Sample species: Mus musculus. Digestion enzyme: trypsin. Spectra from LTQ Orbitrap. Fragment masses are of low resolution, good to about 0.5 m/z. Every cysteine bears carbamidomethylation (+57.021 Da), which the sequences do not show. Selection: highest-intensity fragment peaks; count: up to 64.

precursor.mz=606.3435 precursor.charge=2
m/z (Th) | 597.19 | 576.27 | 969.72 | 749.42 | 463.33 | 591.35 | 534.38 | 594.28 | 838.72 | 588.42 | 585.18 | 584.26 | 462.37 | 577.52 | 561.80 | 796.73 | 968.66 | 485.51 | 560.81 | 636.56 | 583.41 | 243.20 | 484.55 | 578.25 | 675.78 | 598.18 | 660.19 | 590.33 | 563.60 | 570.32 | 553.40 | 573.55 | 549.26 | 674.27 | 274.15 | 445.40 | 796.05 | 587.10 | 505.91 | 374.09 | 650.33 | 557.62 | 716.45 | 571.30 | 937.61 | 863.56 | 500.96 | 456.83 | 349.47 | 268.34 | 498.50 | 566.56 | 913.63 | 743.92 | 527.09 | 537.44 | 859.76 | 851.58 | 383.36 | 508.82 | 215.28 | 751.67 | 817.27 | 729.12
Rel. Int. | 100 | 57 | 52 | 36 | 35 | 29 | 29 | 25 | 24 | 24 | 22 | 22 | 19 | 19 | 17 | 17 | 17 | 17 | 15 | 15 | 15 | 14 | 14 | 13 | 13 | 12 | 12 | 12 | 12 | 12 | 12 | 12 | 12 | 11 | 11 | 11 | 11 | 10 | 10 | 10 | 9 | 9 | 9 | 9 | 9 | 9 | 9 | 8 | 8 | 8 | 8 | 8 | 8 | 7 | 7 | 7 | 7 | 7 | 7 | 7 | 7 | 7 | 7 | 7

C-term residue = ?
Lysine [K].

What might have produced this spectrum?
LEMYVLNPVK[+6.0201] - 99%

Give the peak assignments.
{"a2": 215.28, "b2": 243.20, "y3": 349.47, "b3": 374.09, "y4-H2O": 445.40, "y4": 463.33, "y8(2+)": 485.51, "b4": 537.44, "y5": 576.27, "p-H2O(2+)": 597.19, "b5": 636.56, "b6": 749.42, "y7": 838.72, "b7": 863.56, "y8": 969.72}

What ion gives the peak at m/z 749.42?
m/z 749.42 is due to b6, that is, the first 6 residues (LEMYVL), charge 1+.

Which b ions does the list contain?
b2, b3, b4, b5, b6 and b7.

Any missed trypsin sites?
No missed cleavages.